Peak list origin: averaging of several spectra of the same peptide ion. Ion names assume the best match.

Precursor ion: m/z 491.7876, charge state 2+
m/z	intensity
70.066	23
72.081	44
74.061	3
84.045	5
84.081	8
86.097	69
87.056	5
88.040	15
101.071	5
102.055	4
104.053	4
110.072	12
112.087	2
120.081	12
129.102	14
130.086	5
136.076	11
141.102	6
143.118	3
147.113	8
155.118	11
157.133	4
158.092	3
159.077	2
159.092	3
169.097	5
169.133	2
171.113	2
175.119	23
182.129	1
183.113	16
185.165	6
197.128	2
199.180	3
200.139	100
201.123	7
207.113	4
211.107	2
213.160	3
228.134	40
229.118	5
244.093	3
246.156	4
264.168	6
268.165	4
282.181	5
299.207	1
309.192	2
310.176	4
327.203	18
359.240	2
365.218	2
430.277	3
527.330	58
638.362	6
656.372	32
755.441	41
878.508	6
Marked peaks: y1 at 175.119 | y2 at 246.156 | y3 at 359.240 | y4 at 430.277 | y5 at 527.330 | y5++ at 264.168 | y6 at 656.372 | y7 at 755.441 | b2 at 228.134 | b3 at 327.203 | y1-NH3 at 158.092 | y6-H2O at 638.362 | b2-NH3 at 211.107 | b3-H2O at 309.192 | b3-NH3 at 310.176 | a1 at 87.056 | a2 at 200.139 | a3 at 299.207 | PA-CO internal at 141.102 | PA internal at 169.097 | LV-CO internal at 185.165 | VE-CO internal at 201.123 | LV internal at 213.160 | VE internal at 229.118 | PAI internal at 282.181 | P immonium at 70.066 | V immonium at 72.081 | E-H2O immonium at 84.045 | L/I immonium at 86.097 | E immonium at 102.055 | R-NH3 immonium at 112.087
Matches: {"NLVEPAIAR": "99%"}
PTMs: none | Calculated mass: 981.5607 Da | Order not shown by the fragments: N1-L2

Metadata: The sample is from Escherichia coli. The data were collected using HCD fragmentation.